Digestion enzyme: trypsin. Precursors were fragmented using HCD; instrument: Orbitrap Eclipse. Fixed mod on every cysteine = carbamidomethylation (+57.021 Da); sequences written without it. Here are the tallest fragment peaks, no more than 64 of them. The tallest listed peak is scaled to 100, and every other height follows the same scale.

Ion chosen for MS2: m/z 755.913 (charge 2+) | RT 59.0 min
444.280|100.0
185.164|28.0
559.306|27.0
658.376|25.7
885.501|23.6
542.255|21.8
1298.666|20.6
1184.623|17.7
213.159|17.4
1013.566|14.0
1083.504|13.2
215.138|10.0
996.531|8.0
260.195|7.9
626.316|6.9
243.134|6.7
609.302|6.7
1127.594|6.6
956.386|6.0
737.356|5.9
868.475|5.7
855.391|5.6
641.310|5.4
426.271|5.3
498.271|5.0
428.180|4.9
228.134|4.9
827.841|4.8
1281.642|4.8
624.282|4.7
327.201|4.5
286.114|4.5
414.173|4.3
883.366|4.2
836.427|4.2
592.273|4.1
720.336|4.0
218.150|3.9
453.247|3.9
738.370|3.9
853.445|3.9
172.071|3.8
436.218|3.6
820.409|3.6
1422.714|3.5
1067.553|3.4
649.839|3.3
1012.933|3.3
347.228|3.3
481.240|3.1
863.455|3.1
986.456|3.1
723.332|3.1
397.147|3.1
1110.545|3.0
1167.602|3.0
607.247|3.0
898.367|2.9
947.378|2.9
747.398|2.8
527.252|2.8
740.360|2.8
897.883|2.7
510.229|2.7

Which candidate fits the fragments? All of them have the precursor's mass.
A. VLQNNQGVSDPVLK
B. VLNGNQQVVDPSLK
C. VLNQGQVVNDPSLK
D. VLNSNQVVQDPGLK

(B)

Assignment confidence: 99%
What each peak is: 260.20 is y2, 347.23 is y3, 444.28 is y4, 559.31 is y5, 658.38 is y6, 885.50 is y8, 1013.57 is y9, 1127.59 is y10, 1184.62 is y11, 1298.67 is y12, 649.84 is y12++, 213.16 is b2, 327.20 is b3, 498.27 is b5, 853.45 is b8, 1067.55 is b10, 426.27 is y4-H2O, 868.48 is y8-NH3, 996.53 is y9-NH3, 1167.60 is y11-NH3, 1281.64 is y12-NH3, 481.24 is b5-NH3, 609.30 is b6-NH3, 737.36 is b7-NH3, 836.43 is b8-NH3, 185.16 is a2, 747.40 is prec-NH3++, 172.07 is internal NG, 228.13 is internal LN, 286.11 is internal NGN, 414.17 is internal NGNQ